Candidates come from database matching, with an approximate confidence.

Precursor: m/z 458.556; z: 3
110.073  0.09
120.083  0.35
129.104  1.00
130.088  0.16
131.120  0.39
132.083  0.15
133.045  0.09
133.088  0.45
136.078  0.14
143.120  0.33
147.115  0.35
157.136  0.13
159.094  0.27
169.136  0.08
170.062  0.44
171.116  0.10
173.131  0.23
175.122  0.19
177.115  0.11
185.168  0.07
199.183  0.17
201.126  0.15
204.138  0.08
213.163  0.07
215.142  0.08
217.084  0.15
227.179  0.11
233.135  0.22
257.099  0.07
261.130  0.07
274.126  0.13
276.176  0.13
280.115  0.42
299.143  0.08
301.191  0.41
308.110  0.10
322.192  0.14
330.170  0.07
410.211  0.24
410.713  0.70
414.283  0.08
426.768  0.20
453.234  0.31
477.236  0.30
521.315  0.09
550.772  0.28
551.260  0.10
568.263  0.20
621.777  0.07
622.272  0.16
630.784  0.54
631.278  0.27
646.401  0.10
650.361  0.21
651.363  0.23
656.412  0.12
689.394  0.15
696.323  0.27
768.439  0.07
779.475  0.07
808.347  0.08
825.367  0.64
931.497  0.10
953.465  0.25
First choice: LC(cam)FKEQDMFR (secure)
Modifications: carbamidomethylation on C2
Calculated mass: 1372.6268 Da
Share of listed intensity explained: 29%
Backbone bonds with an ion: 9 of 9
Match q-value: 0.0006
Neutral mass: 1372.646 Da
Residues the ladder does not order: none
Marked peaks: 120.083 imm F, 133.045 imm C(cam), 175.122 y(1)+, 274.126 b(2)+, 322.192 y(2)+, 453.234 y(3)+, 477.236 y(7)++, 550.772 y(8)++, 568.263 y(4)+, 621.777 y(9)-H2O++, 622.272 y(9)-NH3++, 630.784 y(9)++, 696.323 y(5)+, 808.347 y(6)-NH3+, 825.367 y(6)+, 953.465 y(7)+

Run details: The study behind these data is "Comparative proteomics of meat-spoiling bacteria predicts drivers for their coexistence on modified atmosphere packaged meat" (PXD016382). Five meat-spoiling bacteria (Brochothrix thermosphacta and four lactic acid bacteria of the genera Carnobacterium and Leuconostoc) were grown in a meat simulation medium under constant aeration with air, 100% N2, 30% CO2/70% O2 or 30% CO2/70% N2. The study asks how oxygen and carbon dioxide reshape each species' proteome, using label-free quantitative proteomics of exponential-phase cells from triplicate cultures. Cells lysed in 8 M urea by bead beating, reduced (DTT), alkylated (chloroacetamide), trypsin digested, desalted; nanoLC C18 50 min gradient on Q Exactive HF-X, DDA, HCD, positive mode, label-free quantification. The sample: material: bacterial cells; medium: meat simulation medium; time: exponential growth phase. The sample was digested using trypsin. MS instrument: Q Exactive HF-X | fragmentation: HCD.